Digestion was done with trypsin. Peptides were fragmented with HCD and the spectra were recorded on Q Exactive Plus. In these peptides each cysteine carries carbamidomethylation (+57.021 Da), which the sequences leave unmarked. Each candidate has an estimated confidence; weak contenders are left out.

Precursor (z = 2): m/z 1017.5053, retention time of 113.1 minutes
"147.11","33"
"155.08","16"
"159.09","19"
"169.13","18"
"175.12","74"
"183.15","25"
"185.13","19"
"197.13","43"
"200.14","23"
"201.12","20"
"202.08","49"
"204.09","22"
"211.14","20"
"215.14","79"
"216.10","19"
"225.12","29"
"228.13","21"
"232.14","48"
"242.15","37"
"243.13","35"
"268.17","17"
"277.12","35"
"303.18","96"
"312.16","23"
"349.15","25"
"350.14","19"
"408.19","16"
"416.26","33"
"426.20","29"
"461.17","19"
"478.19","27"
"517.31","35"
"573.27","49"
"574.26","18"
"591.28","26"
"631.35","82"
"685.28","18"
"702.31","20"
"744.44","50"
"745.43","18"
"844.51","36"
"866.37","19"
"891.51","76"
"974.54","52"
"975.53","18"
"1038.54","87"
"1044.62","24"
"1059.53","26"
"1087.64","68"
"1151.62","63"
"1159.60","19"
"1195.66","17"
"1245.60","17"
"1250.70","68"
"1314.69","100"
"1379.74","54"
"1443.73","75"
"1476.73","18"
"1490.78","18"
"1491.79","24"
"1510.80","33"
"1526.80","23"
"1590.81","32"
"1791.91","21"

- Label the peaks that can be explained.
  y1 +R	175.12
y2 +G	232.14
y3 +A	303.18
y4 +I	416.26
y5 +T	517.31
y6 +N	631.35
y7 +L	744.44
y8 +F	891.51
y9 +M[Oxidation]	1038.54
y10 +L	1151.62
y11 +Y	1314.69
y12 +E	1443.73
y13 +F	1590.81
b2 +EI	243.13
b5 +SNF	591.28
y9-CH4SO	974.54
y11-CH4SO	1250.70
y12-CH4SO	1379.74
y13-CH4SO	1526.80
b2-H2O	225.12
b3-H2O	312.16
b4-H2O	426.20
b5-H2O	573.27
b6-H2O	702.31
b7-NH3	866.37
a2	215.14
int IA	185.13
int LN-CO	200.14
int IS	201.12
int SN	202.08
int NT	216.10
int LN	228.13
int IAG	242.15
int FE	277.12
int SNF	349.15
int SNFE	478.19

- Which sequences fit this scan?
  EISNFEYLM[Oxidation]FLNTIAGR
How sure: confident, 99%
Other contenders: none

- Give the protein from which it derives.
  Neurobeachin (NBEA, Q8NFP9), residues 2293 to 2309 (other genes whose proteins hold it: 1).